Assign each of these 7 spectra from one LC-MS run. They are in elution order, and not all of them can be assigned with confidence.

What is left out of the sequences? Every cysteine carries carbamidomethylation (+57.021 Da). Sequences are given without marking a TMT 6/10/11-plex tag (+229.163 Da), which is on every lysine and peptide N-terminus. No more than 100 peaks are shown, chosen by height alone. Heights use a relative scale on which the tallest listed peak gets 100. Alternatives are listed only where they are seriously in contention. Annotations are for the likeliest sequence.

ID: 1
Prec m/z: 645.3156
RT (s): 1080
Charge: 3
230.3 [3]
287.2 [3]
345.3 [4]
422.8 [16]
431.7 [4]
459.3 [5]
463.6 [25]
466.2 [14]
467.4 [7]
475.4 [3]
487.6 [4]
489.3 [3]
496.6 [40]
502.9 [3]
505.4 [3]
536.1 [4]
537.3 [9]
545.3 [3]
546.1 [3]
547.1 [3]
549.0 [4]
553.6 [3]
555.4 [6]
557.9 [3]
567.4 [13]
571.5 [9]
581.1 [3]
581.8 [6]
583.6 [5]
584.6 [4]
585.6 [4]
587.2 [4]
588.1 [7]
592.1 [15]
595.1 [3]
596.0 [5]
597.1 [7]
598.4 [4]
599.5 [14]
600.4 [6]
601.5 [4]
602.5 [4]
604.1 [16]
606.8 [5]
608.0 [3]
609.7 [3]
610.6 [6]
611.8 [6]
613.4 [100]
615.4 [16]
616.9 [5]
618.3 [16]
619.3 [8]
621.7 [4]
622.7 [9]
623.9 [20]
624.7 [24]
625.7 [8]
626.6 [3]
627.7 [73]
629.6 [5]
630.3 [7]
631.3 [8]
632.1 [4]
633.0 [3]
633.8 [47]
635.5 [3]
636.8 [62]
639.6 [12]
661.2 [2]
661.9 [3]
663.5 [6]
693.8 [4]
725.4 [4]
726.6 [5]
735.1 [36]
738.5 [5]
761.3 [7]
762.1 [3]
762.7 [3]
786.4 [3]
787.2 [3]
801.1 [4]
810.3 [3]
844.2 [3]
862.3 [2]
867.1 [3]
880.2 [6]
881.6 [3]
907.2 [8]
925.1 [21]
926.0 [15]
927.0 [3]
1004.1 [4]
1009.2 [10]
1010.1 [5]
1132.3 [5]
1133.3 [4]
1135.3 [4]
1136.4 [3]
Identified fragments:
| m/z | ion |
|---|---|
| 466.2 | y4 |
| 613.4 | y5 |
| 463.6 | y8^2 |
| 459.3 | b3 |
| 761.3 | b6 |
| 604.1 | b10^2 |
| 735.1 | b12^2 |
| 615.4 | b5-18 |
| 496.6 | b8-18^2 |
| 639.6 | parent-18^3 |
| 762.1 | b6 M+1 |
Match: AGTSSQTM[+15.9949]PTNM[+15.9949]PPPR
Estimated confidence: confident, 99%
Modifications: oxidation on M8 and oxidation on M12
Precursor mass error: +0.7 ppm
Order not fixed by the main ion series: A1-T3, S4-Q6, T7-M8, P9-T10, P13-R16

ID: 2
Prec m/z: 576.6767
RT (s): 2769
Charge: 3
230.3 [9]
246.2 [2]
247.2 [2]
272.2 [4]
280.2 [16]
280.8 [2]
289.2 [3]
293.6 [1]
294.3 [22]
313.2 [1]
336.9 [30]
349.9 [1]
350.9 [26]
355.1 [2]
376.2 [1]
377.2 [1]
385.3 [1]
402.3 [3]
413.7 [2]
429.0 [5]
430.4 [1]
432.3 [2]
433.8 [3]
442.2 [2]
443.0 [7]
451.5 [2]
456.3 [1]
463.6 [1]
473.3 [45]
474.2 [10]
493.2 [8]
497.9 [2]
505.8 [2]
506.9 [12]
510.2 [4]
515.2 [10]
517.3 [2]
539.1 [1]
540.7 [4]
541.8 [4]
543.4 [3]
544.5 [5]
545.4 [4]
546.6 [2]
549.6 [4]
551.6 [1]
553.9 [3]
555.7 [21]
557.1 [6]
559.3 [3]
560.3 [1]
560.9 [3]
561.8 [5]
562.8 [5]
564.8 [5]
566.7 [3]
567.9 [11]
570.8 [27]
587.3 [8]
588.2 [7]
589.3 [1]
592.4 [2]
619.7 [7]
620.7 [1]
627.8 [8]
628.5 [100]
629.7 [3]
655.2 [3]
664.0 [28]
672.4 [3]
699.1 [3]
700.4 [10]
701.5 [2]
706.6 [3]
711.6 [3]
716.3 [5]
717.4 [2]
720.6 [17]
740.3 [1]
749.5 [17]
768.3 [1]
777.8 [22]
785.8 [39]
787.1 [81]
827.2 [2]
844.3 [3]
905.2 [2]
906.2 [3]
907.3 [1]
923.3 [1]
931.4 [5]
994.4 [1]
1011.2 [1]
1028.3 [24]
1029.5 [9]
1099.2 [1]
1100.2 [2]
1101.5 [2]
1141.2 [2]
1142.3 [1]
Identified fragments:
| m/z | ion |
|---|---|
| 289.2 | y3 |
| 402.3 | y4 |
| 473.3 | y5 |
| 716.3 | y7 |
| 844.3 | y8 |
| 931.4 | y9 |
| 1028.3 | y10 |
| 515.2 | y10^2 |
| 587.3 | b1 |
| 294.3 | b1^2 |
| 700.4 | b2 |
| 350.9 | b2^2 |
| 506.9 | b5^2 |
| 628.5 | b7^2 |
| 664.0 | b8^2 |
| 720.6 | b9^2 |
| 777.8 | b11^2 |
| 559.3 | a1 |
| 672.4 | a2 |
| 474.2 | y5 M+1 |
| 701.5 | b2 M+1 |
| 717.4 | y7 M+1 |
| 1029.5 | y10 M+1 |
Match: KIPSQQDALGGR
Estimated confidence: confident, 99%
Modifications: only the fixed ones
Precursor mass error: -0.7 ppm
Order not fixed by the main ion series: Q6-D7

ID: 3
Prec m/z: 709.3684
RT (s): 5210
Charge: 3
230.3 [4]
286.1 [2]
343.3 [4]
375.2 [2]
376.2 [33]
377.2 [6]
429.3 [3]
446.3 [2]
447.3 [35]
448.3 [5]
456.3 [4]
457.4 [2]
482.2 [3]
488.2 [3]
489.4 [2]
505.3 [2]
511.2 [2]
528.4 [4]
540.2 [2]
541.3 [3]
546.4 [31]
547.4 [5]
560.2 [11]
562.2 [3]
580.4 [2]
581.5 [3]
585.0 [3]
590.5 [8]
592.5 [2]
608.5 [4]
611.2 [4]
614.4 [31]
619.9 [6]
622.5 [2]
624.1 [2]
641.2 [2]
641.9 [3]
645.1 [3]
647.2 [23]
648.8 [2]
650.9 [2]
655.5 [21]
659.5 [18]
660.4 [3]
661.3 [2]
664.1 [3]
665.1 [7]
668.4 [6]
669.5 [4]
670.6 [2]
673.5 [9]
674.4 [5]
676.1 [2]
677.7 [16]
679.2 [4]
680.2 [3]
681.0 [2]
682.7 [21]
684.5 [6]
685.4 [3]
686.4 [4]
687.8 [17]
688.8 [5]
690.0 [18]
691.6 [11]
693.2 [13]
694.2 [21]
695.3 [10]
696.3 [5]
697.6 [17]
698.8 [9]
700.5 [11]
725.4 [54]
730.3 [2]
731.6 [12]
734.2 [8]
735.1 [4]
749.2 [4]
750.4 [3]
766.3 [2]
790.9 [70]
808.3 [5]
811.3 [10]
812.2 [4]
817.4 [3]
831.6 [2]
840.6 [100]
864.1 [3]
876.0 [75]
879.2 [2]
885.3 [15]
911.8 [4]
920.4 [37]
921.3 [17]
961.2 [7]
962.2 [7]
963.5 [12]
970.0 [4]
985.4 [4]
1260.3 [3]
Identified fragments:
| m/z | ion |
|---|---|
| 376.2 | y1 |
| 447.3 | y2 |
| 546.4 | y3 |
| 659.5 | y4 |
| 811.3 | y13^2 |
| 505.3 | b2 |
| 963.5 | b6 |
| 562.2 | b7^2 |
| 655.5 | b9^2 |
| 790.9 | b12^2 |
| 840.6 | b13^2 |
| 429.3 | y2-18 |
| 528.4 | y3-18 |
| 690.0 | b10-18^2 |
| 725.4 | b11-18^2 |
| 448.3 | y2 M+1 |
| 547.4 | y3 M+1 |
| 660.4 | y4 M+1 |
Match: M[+15.9949]QTEEVCDASAIVAK
Estimated confidence: probable, 90%
Modifications: oxidation on M1
Precursor mass error: +1.5 ppm
Order not fixed by the main ion series: M1-Q2, T3-V6, D8-A9, S10-A11

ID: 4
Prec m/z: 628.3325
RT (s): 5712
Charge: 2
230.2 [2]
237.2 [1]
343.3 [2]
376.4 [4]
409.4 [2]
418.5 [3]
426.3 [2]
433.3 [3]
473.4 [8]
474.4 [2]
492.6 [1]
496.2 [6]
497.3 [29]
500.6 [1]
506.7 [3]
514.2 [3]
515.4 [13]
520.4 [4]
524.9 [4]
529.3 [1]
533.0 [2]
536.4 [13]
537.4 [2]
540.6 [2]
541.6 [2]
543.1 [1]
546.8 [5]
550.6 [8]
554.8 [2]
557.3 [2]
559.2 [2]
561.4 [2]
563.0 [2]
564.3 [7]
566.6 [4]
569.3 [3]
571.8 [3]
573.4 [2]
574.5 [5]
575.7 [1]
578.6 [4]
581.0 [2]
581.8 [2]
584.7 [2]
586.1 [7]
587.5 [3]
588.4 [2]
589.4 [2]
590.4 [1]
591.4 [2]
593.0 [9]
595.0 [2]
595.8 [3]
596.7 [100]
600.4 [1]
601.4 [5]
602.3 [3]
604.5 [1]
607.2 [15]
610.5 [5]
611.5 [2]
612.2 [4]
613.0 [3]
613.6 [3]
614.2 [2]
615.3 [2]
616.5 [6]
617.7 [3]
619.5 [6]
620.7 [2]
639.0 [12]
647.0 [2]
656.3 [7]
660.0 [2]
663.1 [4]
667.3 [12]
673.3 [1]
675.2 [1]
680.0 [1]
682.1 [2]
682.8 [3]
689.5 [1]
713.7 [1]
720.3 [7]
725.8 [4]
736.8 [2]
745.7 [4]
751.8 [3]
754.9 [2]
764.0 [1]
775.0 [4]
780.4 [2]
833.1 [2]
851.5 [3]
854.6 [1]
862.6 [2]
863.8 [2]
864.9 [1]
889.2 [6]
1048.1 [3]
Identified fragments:
| m/z | ion |
|---|---|
| 536.4 | y4 |
| 720.3 | b4 |
| 537.4 | y4 M+1 |
Match: DM[+15.9949]LDIFTR
Estimated confidence: possible, 40%

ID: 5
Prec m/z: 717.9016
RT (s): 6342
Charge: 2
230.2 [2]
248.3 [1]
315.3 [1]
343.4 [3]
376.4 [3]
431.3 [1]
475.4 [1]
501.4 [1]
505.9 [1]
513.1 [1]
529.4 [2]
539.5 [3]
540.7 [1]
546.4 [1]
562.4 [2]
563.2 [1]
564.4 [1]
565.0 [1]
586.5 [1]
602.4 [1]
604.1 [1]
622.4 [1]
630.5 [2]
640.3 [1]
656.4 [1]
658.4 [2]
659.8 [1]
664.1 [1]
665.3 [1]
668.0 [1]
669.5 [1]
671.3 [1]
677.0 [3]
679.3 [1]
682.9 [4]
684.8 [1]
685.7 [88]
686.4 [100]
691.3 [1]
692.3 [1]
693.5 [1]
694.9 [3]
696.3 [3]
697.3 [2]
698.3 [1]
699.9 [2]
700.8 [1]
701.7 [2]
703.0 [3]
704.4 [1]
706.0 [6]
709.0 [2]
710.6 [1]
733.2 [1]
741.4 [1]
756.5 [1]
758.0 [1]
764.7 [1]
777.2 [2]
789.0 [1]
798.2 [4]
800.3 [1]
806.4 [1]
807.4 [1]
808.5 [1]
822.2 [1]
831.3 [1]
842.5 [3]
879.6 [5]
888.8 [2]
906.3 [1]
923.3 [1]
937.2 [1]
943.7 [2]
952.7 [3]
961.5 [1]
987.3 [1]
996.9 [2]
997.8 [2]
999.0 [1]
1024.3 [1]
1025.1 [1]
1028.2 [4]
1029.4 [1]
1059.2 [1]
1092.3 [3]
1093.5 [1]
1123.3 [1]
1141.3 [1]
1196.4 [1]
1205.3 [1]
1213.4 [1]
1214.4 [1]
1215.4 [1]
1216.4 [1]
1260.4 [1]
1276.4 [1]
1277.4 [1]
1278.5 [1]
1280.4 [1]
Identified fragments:
| m/z | ion |
|---|---|
| 658.4 | y6 |
| 343.4 | b1 |
| 529.4 | b2 |
| 777.2 | b4 |
| 709.0 | parent-18^2 |
Match: LWTM[+15.9949]PISSVR
Estimated confidence: probable, 90%
Modifications: oxidation on M4
Precursor mass error: -1.2 ppm
Order not fixed by the main ion series: T3-M4, P5-R10

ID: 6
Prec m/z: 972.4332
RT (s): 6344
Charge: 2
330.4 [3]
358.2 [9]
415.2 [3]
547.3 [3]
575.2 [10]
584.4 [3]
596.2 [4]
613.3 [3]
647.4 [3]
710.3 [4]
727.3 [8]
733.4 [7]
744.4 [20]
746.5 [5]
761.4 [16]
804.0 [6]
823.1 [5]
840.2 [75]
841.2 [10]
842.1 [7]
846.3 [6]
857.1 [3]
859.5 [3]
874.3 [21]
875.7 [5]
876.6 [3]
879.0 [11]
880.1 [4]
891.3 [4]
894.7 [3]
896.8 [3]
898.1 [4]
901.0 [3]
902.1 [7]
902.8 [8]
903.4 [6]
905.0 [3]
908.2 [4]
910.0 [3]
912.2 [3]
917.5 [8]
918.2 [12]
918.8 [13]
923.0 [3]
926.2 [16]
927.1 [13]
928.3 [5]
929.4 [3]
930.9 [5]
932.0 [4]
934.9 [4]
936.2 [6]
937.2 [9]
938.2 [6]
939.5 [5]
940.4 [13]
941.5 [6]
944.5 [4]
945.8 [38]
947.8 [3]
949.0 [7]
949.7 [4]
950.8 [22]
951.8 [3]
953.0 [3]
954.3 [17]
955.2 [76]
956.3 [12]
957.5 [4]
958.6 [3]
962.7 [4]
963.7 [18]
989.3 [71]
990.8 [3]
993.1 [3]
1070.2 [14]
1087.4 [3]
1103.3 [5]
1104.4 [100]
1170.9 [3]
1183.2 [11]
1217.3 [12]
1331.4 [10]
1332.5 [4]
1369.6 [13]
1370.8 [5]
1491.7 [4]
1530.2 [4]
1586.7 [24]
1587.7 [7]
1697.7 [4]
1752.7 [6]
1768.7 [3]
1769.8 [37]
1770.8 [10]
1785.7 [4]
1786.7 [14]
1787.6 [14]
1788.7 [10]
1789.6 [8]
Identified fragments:
| m/z | ion |
|---|---|
| 613.3 | y4 |
| 727.3 | y5 |
| 840.2 | y6 |
| 955.2 | y7 |
| 1070.2 | y8 |
| 1183.2 | y9 |
| 1369.6 | y10 |
| 1586.7 | y12 |
| 358.2 | b1 |
| 415.2 | b2 |
| 575.2 | b3 |
| 761.4 | b4 |
| 874.3 | b5 |
| 989.3 | b6 |
| 1104.4 | b7 |
| 1217.3 | b8 |
| 1331.4 | b9 |
| 1491.7 | b10 |
| 1769.8 | b12 |
| 823.1 | y6-17 |
| 937.2 | y7-18 |
| 744.4 | b4-17 |
| 1087.4 | b7-17 |
| 1752.7 | b12-17 |
| 733.4 | a4 |
| 846.3 | a5 |
| 841.2 | y6 M+1 |
| 956.3 | y7 M+1 |
| 1332.5 | b9 M+1 |
| 1587.7 | y12 M+1 |
| 1770.8 | b12 M+1 |
Match: QGCWLDDINCYDR
Estimated confidence: confident, 99%
Modifications: only the fixed ones
Precursor mass error: +0.7 ppm
Order not fixed by the main ion series: Y11-D12

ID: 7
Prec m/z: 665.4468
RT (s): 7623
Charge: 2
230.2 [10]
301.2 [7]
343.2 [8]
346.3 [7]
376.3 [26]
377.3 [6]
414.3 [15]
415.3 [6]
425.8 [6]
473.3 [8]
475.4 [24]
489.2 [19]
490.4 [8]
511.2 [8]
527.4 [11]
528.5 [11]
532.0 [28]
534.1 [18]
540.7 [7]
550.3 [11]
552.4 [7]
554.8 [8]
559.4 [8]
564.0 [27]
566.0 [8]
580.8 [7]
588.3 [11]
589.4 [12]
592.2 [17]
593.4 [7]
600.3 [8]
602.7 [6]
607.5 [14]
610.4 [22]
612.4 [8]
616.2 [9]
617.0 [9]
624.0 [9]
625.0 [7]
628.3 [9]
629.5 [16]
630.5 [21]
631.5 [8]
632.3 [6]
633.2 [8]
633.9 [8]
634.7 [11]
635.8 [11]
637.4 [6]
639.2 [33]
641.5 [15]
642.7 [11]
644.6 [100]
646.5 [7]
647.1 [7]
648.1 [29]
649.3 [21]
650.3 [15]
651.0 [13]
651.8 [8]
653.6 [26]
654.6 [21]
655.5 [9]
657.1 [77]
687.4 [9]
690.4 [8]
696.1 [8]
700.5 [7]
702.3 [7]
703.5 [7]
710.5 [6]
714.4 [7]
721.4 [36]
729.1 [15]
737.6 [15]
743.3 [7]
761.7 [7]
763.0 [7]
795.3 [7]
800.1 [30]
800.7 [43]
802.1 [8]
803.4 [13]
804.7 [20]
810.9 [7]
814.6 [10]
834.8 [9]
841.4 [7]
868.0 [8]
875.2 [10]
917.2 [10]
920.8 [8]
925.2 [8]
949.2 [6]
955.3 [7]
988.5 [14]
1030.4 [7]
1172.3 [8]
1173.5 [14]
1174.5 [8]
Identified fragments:
| m/z | ion |
|---|---|
| 376.3 | y1 |
| 489.2 | y2 |
| 588.3 | y3 |
| 803.4 | y5 |
| 301.2 | b1 |
| 414.3 | b2 |
| 527.4 | b3 |
| 641.5 | b4 |
| 377.3 | y1 M+1 |
| 490.4 | y2 M+1 |
Match: ALINTVLK
Estimated confidence: probable, 90%
Modifications: only the fixed ones
Precursor mass error: -0.5 ppm
Order not fixed by the main ion series: none

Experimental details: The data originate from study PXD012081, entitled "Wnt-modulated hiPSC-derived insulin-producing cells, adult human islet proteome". The sample originates from Homo sapiens. Conditions of this sample: run type: fraction series; material: hiPSC-derived pancreatic endocrine cells and adult pancreatic islets (mixed in TMT pool); extract: basic pH reversed-phase peptide fraction. Enzyme: trypsin. The mass spectrometer used was Orbitrap Fusion, with CID as the fragmentation method. Low-resolution MS/MS; allow 0.5 m/z on fragment masses.